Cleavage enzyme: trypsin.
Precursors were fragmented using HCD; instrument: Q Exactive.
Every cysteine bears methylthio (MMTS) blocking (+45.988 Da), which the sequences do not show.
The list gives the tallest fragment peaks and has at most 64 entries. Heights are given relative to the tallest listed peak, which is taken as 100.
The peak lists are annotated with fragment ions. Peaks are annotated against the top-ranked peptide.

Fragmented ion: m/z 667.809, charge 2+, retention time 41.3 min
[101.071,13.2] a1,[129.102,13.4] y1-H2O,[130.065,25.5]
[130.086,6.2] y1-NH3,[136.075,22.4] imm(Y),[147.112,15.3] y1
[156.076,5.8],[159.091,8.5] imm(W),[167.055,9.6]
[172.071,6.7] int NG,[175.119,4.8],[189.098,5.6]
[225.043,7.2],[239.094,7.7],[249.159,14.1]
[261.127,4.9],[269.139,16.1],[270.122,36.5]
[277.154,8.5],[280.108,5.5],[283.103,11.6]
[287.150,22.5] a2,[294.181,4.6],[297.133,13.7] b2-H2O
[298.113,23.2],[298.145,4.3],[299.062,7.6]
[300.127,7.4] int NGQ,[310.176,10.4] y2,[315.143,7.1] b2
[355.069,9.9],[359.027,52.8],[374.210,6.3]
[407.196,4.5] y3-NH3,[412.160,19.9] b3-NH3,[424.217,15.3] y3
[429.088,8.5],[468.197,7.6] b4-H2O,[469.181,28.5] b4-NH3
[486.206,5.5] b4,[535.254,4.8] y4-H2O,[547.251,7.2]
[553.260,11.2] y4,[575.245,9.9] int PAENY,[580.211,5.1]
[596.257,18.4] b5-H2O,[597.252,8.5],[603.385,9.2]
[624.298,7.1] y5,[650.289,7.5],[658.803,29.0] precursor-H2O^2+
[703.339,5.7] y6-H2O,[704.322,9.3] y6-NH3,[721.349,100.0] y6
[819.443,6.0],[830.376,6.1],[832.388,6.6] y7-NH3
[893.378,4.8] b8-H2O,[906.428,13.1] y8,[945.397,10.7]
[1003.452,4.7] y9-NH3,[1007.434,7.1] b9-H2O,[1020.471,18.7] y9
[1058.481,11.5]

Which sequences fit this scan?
{"QWNGQPAENYK": "99%"}

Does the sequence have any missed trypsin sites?
Count: 0.

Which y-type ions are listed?
y1, y2, y3, y4, y5, y6, y8 and y9.

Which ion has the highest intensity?
m/z 721.349 corresponds to y6, i.e. the last 6 residues (PAENYK), charge 1+.